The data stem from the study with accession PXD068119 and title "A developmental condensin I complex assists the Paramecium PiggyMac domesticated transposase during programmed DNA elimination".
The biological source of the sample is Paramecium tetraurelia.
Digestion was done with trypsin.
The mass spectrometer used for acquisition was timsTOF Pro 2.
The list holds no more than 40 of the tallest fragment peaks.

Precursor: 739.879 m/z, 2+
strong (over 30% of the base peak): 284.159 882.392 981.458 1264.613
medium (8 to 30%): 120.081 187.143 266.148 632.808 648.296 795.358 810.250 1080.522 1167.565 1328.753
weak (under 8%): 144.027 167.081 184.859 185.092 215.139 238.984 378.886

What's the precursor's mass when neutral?
1477.743 Da, which is the difference m/z − 1.00728 multiplied by 2.

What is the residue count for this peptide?
The peptide is 13 residues long.

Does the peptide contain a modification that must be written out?
No.

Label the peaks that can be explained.
882.392,y7
981.458,y8
284.159,PSV internal
1264.613,y11
266.148,PSV-H2O internal
1167.565,y10
795.358,y6
648.296,y5
632.808,y11²⁺
1080.522,y9
120.081,Imm-F
187.143,a2
167.081,PS-H2O internal
215.139,b2
185.092,PS internal

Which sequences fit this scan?
ITPSVVSFTDQER (confidence 99%)

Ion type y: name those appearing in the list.
y5, y6, y7, y8, y9, y10 and y11.

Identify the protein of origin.
ER-type hsp70 (Hsp70Pt09, Q3SE33), residues 55 to 67 (shared; other genes: 2).

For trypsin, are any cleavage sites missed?
There are none.

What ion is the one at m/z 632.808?
The ion observed at m/z 632.808 is y11²⁺. It represents the last 11 residues (PSVVSFTDQER), charge 2+.